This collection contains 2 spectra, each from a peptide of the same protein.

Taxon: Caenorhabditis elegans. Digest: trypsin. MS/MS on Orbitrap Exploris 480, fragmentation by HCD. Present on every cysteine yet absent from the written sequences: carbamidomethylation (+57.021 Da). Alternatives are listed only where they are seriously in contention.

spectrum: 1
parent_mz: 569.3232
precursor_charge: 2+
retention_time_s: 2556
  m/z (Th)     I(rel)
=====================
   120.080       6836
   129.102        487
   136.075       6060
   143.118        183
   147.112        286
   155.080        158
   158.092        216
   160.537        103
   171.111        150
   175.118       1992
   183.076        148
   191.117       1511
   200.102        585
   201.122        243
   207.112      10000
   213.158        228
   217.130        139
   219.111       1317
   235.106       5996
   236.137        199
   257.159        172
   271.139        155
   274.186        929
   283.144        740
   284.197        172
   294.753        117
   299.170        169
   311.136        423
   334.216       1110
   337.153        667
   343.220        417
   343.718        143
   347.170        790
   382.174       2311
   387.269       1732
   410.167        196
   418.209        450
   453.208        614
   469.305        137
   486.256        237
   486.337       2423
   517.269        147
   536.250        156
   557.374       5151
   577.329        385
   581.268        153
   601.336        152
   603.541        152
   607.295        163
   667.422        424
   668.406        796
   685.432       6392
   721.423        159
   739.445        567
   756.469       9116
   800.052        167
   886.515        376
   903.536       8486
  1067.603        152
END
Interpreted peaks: y1 = 175.12, y2 = 274.19, y3 = 387.27, y4 = 486.34, y5 = 557.37, y6 = 685.43, y6²⁺ = 343.22, y7 = 756.47, y8 = 903.54, b2 = 235.11, b3 = 382.17, b4 = 453.21, b5 = 581.27, y1-NH3 = 158.09, y2-NH3 = 257.16, y6-NH3 = 668.41, y7-NH3 = 739.45, y8-NH3 = 886.52, a2 = 207.11, internal AV-CO = 143.12, internal AV = 171.11, internal FA-CO = 191.12, internal AQ = 200.10, internal VL = 213.16, internal FA = 219.11, internal AQA = 271.14, internal YF-CO = 283.14, internal AVL = 284.20, internal QAV = 299.17, internal YF = 311.14, internal FAQ = 347.17, internal FAQA = 418.21, imm. F = 120.08, imm. Y = 136.08
Best hit: AYFAQAVLVR
P(correct): 0.99
Other candidates: none found

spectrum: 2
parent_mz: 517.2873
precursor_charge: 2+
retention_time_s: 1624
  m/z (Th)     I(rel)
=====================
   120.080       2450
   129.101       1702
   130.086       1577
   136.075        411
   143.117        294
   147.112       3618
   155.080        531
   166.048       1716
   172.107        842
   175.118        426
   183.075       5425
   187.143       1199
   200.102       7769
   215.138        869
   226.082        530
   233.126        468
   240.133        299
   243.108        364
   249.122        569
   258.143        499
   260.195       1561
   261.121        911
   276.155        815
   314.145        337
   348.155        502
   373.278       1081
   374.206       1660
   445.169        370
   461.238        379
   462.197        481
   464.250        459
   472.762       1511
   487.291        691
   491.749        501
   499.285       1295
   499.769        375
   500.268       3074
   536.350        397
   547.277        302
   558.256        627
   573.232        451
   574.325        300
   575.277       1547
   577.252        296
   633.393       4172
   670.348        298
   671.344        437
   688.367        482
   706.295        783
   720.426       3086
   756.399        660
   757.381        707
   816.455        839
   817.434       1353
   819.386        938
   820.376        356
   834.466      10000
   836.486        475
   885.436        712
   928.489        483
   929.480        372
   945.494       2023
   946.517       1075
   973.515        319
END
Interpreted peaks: y1 = 147.11, y2 = 260.20, y3 = 373.28, y5 = 633.39, y6 = 720.43, y7 = 834.47, b2 = 200.10, b3 = 314.15, y1-H2O = 129.10, y1-NH3 = 130.09, y7-H2O = 816.46, y7-NH3 = 817.43, y8-NH3 = 945.49, y8-H2O²⁺ = 472.76, b2-NH3 = 183.08, a2 = 172.11, internal PY-CO = 233.13, internal QN = 243.11, internal PY = 261.12, internal SPY = 348.16, internal PYL = 374.21, internal SPYL = 461.24, internal NSPY = 462.20, internal PYLI = 487.29, imm. Y = 136.08
Best hit: AQNSPYLIK
P(correct): 0.99
Other candidates: none found

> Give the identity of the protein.
Exportin-2 (xpo-2, Q965V4).

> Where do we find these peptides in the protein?
AQNSPYLIK (549-557), AYFAQAVLVR (904-913).

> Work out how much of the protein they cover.
Out of 938 residues, 19; that is 2%.